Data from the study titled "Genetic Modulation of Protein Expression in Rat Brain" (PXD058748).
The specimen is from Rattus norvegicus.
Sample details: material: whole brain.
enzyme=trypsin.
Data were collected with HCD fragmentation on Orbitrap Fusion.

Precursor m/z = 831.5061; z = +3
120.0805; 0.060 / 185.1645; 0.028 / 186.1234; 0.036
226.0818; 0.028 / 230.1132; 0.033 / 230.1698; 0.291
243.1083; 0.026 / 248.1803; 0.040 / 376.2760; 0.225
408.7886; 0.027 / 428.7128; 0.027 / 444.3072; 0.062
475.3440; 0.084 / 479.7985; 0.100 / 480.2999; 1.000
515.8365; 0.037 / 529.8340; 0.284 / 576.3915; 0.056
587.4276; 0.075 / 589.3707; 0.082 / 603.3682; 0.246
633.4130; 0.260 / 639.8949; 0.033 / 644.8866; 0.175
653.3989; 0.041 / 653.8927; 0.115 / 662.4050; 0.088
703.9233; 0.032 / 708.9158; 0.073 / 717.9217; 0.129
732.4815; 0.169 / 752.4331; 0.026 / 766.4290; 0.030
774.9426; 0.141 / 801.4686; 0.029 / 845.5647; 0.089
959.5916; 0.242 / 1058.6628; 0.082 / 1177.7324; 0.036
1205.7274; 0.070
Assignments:
376.2760 → y1
475.3440 → y2
576.3915 → y3
633.4130 → y4
732.4815 → y5
845.5647 → y6
587.4276 → b1
959.5916 → b5
480.2999 → b5 2+
1058.6628 → b6
529.8340 → b6 2+
1205.7274 → b7
603.3682 → b7 2+
653.8927 → b8 2+
717.9217 → b9 2+
774.9426 → b10 2+
644.8866 → b8-H2O 2+
708.9158 → b9-H2O 2+
766.4290 → b10-NH3 2+
1177.7324 → a7
230.1132 → internal-TQ
243.1083 → internal-QN
120.0805 → F immonium
230.1698 → whole tag
Interpretation: [TMT6plex]-K[TMT6plex]LGSDVFTQNVIVGTVK[TMT6plex]
Probability: 0.99
Runners-up: none found
Mods: a TMT 6/10/11-plex tag on the N-terminus, a TMT 6/10/11-plex tag on K1 and a TMT 6/10/11-plex tag on K17; Molecular formula: C105[13C]12H197N24[15N]3O31; Matched intensity: 85%; Bond coverage: 13 of 16; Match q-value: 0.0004; Stretches of unproven order: L2-D5